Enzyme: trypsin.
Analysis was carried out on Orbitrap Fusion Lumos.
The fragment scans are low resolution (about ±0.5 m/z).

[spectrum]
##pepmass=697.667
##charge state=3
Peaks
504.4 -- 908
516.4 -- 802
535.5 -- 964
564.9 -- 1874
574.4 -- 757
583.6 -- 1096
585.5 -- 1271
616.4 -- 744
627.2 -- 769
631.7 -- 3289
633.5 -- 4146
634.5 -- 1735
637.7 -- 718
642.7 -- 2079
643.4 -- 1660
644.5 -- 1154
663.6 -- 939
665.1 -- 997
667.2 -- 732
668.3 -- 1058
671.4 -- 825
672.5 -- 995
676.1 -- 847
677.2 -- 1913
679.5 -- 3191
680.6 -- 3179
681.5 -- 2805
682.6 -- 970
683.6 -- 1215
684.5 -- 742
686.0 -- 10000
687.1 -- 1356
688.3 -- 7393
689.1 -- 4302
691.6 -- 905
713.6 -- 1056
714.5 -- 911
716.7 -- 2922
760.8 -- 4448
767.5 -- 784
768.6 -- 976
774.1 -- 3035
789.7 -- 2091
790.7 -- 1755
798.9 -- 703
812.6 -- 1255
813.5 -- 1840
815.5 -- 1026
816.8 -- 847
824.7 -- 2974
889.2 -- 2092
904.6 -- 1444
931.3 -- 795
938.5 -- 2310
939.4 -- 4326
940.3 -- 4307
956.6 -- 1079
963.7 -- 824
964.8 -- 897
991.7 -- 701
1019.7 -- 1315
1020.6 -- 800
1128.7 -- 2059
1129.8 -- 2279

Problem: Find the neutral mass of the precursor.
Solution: First m/z − 1.00728, then × 3: 2089.979 Da.

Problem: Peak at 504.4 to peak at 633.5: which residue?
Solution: Observed 129.1, residue mass 129.0, matched to glutamate (E).

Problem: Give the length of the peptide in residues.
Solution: 19 residues in total.

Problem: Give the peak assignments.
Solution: 504.4: y4 | 633.5: y5 | 574.4: y10++ | 631.7: y11++ | 716.7: y13++ | 774.1: y14++ | 824.7: y15++ | 889.2: y16++ | 938.5: y17++ | 634.5: y5 13C

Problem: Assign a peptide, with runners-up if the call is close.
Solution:
1. QSVETDAVNKDDGVEEVTR, probability 0.99

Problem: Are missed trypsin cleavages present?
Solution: 1, located after K10.

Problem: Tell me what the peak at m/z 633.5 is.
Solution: The peak at m/z 633.5 is assigned to y5, which represents the last 5 residues (EEVTR), charge 1+.

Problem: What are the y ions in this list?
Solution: y4, y5, y10, y11, y13, y14, y15, y16 and y17.

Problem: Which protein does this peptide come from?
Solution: DUF1279 domain-containing protein (SELMODRAFT_105406, D8S030), residues 9 to 27.